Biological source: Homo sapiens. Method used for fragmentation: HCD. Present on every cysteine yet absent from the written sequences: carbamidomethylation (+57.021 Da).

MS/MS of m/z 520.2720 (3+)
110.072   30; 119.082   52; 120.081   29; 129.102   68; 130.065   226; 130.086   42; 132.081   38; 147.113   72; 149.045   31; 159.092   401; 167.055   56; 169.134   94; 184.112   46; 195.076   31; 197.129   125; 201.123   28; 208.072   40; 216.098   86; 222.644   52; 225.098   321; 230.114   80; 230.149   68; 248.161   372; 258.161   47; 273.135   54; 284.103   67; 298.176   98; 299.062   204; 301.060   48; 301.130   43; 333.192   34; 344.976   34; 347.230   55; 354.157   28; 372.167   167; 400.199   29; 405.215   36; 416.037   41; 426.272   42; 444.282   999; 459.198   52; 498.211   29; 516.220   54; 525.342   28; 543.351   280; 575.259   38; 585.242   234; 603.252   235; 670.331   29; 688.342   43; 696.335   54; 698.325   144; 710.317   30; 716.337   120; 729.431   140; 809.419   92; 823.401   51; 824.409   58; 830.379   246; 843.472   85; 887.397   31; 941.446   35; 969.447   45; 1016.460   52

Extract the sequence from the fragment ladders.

Precursor (3+) at m/z 520.2720: neutral mass 1557.794 Da.

y series read C-terminus first; origin at water plus a proton (19.018):
y1 147.113: +128.095 = K
y2 248.161: +101.048 = T
y3 347.230: +99.069 = V
y4 444.282: +97.052 = P
y5 543.351: +99.069 = V
y6 729.431: +186.080 = W
y7 843.472: +114.041 = N
From the end of the y ladder to the whole peptide (MH+): 715.33 = a stretch of undetermined residues

b ions in order from the N-terminus, measured from a proton (1.007):
b2 225.098: +224.091 = a gap that may be H + S (this step gives no order)
b3 372.167: +147.069 = F
b4 459.198: +87.031 = S
b5 516.220: +57.022 = G
b6 603.252: +87.032 = S
b7 716.337: +113.085 = L/I
b8 830.379: +114.042 = N
b9 1016.460: +186.081 = W

These steps get as far as (224.091 Da)FSGSLNWVPVTK, leaving the gaps open. Mass does not tell L from I, so L stands for either.

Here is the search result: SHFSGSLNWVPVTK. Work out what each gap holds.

224.091: SH, 224.091 by calculation
The peptide's calculated mass is 1557.794 Da.

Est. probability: 0.99
Fragment matches:
Imm-H 110.07
Imm-F 120.08
y1-H2O 129.10
y1-NH3 130.09
y1 147.11
Imm-W 159.09
internal VP-CO 169.13
internal VP 197.13
internal SL 201.12
y4++ 222.64
b2 225.10
y2-H2O 230.15
y2 248.16
internal NW-CO 273.14
internal PVT 298.18
internal NW 301.13
y3 347.23
b3-H2O 354.16
b3 372.17
internal NWV 400.20
y4-H2O 426.27
y4 444.28
b4 459.20
b5-H2O 498.21
b5 516.22
y5-H2O 525.34
y5 543.35
a6 575.26
b6-H2O 585.24
b6 603.25
a7 688.34
b7-H2O 698.33
b7 716.34
y6 729.43
b8 830.38
y7 843.47
b9 1016.46